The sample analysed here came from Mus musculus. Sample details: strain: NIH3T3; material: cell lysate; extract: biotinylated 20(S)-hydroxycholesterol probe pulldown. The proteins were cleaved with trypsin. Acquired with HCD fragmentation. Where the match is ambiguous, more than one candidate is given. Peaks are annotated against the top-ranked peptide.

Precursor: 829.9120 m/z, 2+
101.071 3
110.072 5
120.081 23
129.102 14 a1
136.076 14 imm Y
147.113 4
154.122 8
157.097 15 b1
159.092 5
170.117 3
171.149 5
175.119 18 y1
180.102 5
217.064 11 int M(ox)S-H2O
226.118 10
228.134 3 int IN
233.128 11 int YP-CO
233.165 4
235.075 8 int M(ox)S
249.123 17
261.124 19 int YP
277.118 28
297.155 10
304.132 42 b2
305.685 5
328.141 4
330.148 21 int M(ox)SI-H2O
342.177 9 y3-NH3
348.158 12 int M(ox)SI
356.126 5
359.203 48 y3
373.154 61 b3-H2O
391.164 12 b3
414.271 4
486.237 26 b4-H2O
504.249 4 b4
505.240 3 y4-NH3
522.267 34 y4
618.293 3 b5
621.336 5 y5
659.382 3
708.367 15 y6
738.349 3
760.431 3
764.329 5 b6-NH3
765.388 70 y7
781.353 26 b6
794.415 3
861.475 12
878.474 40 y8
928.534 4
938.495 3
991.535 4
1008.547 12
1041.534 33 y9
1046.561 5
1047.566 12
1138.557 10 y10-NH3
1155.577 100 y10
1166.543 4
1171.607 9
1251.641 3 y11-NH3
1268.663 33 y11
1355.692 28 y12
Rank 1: (carb)-LM(ox)SINYLGSVYPSR
Match confidence: fairly high, 90%
Calculated monoisotopic mass: 1657.8134 Da; Precursor mass error: -2.4 ppm; Share of listed intensity explained: 77%; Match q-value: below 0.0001; Protein: 3-ketodihydrosphingosine reductase (Kdsr, Q6GV12); Position in protein: 141-154; Organism: Mus musculus; Order not shown by the fragments: P12-S13